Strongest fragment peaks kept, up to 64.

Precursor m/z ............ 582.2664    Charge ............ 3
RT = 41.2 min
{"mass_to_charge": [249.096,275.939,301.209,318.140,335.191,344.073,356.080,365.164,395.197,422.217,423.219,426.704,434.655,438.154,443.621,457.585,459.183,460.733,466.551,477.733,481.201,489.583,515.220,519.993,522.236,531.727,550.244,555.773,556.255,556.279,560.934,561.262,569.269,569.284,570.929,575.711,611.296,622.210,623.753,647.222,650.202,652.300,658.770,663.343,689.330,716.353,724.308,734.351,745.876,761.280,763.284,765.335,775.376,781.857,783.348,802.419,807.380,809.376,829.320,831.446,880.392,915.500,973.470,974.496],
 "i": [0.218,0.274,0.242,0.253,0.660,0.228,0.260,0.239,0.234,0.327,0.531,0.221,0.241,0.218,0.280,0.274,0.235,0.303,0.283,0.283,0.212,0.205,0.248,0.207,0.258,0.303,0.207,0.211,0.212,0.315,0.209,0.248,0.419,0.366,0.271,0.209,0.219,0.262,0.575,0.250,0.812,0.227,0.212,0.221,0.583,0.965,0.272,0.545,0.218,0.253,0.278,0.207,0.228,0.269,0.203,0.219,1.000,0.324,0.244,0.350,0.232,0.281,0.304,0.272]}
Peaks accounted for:
335.19	y3
422.22	y4
569.28	y5
716.35	y6
973.47	y9
555.77	y10(2+)
807.38	y14(2+)
829.32	b7
515.22	b9(2+)
611.30	y11-NH3(2+)
775.38	y14-CH4SO(2+)
560.93	precursor-CH4SO(3+)
395.20	internal-HGSL
Proposed peptides:
1) MM[Oxidation]DLQHGSLFFSTSK - 0.80
2) M[Oxidation]MDLQHGSLFFSTSK - 0.20

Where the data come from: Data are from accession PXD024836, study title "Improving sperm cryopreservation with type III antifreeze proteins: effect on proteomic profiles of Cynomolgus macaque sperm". Sample details: organism: Macaca fascicularis; material: sperm. Proteins were subjected to digestion with trypsin. MS/MS acquired on timsTOF Pro.